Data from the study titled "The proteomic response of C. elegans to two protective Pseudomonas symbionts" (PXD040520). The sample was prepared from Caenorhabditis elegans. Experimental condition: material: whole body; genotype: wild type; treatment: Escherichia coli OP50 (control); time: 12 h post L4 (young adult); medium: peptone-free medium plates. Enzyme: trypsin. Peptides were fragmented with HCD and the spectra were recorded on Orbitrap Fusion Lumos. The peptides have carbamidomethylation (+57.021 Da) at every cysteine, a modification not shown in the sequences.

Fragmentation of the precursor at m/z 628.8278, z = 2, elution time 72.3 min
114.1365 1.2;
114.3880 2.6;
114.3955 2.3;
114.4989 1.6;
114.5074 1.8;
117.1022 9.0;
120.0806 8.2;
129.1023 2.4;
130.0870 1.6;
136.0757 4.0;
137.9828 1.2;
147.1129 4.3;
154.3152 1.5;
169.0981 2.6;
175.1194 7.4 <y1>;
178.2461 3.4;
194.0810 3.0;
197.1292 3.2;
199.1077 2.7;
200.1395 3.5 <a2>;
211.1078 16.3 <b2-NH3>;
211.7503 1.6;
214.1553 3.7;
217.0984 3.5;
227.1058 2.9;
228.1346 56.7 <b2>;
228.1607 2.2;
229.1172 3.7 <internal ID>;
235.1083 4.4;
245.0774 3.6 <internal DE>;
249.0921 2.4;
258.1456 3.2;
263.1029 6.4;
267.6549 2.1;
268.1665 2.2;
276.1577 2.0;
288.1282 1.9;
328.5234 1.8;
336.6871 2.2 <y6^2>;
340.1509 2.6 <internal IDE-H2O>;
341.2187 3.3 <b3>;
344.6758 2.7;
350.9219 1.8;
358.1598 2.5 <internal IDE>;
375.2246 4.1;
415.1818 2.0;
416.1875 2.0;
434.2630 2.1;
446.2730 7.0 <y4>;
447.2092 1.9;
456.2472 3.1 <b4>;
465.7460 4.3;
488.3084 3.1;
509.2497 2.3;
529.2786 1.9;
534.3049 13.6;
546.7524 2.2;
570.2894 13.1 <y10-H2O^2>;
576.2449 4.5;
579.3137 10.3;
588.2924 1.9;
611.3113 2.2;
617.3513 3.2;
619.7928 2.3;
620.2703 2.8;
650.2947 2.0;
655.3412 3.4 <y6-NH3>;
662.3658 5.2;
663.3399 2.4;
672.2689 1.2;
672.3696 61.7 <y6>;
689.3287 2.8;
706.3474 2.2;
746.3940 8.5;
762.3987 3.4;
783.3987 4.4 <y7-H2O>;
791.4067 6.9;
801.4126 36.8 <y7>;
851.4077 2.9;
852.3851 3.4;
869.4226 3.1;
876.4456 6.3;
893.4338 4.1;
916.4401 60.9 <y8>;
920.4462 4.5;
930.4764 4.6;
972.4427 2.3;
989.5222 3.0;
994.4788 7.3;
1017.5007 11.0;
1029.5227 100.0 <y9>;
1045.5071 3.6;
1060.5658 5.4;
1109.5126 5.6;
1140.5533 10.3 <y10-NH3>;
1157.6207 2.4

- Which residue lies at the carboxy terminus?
  Residue: arginine (R).

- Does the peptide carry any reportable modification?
  Modifications to report: none.

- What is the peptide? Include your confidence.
  VQIDEPESAIR
Estimated probability: 0.99

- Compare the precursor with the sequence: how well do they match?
  theoretical_mz=628.8277; error=+0.2 ppm.